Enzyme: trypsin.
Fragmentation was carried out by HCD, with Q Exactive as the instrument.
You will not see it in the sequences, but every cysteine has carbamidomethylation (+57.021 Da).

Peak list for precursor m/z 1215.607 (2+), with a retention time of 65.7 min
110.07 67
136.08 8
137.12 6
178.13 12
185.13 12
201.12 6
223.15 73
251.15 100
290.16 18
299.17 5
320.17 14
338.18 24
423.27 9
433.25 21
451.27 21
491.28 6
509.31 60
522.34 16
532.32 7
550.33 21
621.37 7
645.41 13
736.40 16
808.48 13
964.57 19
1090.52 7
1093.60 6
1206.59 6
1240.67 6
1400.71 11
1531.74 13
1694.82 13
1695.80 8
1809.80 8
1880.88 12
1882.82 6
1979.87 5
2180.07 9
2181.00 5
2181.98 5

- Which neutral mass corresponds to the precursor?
  That works out to 2429.199 Da: (m/z − 1.00728) × 2.

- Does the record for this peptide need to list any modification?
  Yes, the peptide has a heavy SILAC label on K16 and a heavy SILAC label on R20.

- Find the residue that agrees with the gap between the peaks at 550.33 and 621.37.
  Between the peaks lies a gap of 71.04, matching alanine (A), for which the residue mass is 71.04.

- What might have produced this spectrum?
  HLSLVADYMCFEGVYK[+8.0142]PLNR[+10.0083]
Estimated probability: 99%

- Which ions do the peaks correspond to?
  - b(2), 251.15
- a(2), 223.15
- imm(H), 110.07
- y(4), 509.31
- b(3), 338.18
- b(4), 451.27
- b(5), 550.33
- b(4)-18, 433.25
- y(8), 964.57
- b(7), 736.40
- a(5), 522.34
- b(3)-18, 320.17
- y(6), 808.48
- y(12), 1531.74
- y(13), 1694.82
- y(5), 645.41
- y(15), 1880.88
- y(1), 185.13
- y(11), 1400.71
- y(18), 2180.07
- a(4), 423.27
- imm(Y), 136.08
- b(6), 621.37
- y(18)(2+), 1090.52
- b(5)-18, 532.32
- internal LS, 201.12
- y(10), 1240.67
- y(9), 1093.60
- parent-18(2+), 1206.59
- y(2), 299.17

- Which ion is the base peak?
  The ion at m/z 251.15 is b(2), corresponding to the first 2 residues (HL), charge 1+.

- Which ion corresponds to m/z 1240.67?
  What appears at m/z 1240.67 is y(10), namely the last 10 residues (FEGVYKPLNR), charge 1+.